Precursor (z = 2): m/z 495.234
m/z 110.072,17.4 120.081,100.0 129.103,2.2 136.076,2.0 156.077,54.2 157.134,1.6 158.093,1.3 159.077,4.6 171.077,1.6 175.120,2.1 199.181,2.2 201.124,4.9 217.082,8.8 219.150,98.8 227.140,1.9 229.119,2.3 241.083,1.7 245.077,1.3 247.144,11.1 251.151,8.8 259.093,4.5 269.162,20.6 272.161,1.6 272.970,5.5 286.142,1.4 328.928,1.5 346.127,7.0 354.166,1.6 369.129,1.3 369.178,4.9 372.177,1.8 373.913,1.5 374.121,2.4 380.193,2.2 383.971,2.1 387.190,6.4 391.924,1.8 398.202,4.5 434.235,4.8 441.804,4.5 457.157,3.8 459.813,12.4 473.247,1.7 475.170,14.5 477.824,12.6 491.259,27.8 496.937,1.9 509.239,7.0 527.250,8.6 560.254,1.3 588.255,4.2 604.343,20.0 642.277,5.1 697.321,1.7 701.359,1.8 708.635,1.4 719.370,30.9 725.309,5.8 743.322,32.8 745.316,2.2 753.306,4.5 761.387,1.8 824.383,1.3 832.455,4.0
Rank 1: FVTDEELH, confident, 99%
PTMs: none | Chemical formula: C44H64N10O16 | Theoretical neutral mass: 988.4502 Da | Intensity explained: 69% | Bond coverage: 6 of 7 | From protein: Lebercilin (LCA5, Q86VQ0) | Residues the ladder does not order: F1-V2
Ion assignments:
m/z 110.072,17.4 [immonium H] 120.081,100.0 [immonium F] 129.103,2.2 [?] 136.076,2.0 [?] 156.077,54.2 [y1] 157.134,1.6 [?] 158.093,1.3 [?] 159.077,4.6 [?] 171.077,1.6 [?] 175.120,2.1 [?] 199.181,2.2 [?] 201.124,4.9 [int VT] 217.082,8.8 [int TD] 219.150,98.8 [a2] 227.140,1.9 [?] 229.119,2.3 [?] 241.083,1.7 [int EE-18] 245.077,1.3 [int DE] 247.144,11.1 [b2] 251.151,8.8 [y2-18] 259.093,4.5 [int EE] 269.162,20.6 [y2] 272.161,1.6 [?] 272.970,5.5 [?] 286.142,1.4 [?] 328.928,1.5 [?] 346.127,7.0 [int TDE] 354.166,1.6 [int EEL-18] 369.129,1.3 [?] 369.178,4.9 [?] 372.177,1.8 [int EEL] 373.913,1.5 [?] 374.121,2.4 [int DEE] 380.193,2.2 [y3-18] 383.971,2.1 [?] 387.190,6.4 [?] 391.924,1.8 [?] 398.202,4.5 [y3] 434.235,4.8 [?] 441.804,4.5 [?] 457.157,3.8 [?] 459.813,12.4 [?] 473.247,1.7 [?] 475.170,14.5 [int TDEE] 477.824,12.6 [?] 491.259,27.8 [?] 496.937,1.9 [?] 509.239,7.0 [y4-18] 527.250,8.6 [y4] 560.254,1.3 [?] 588.255,4.2 [?] 604.343,20.0 [?] 642.277,5.1 [y5] 697.321,1.7 [?] 701.359,1.8 [?] 708.635,1.4 [?] 719.370,30.9 [?] 725.309,5.8 [y6-18] 743.322,32.8 [y6] 745.316,2.2 [?] 753.306,4.5 [?] 761.387,1.8 [?] 824.383,1.3 [y7-18] 832.455,4.0 [?]

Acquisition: Derived from Homo sapiens. Fragmentation | HCD.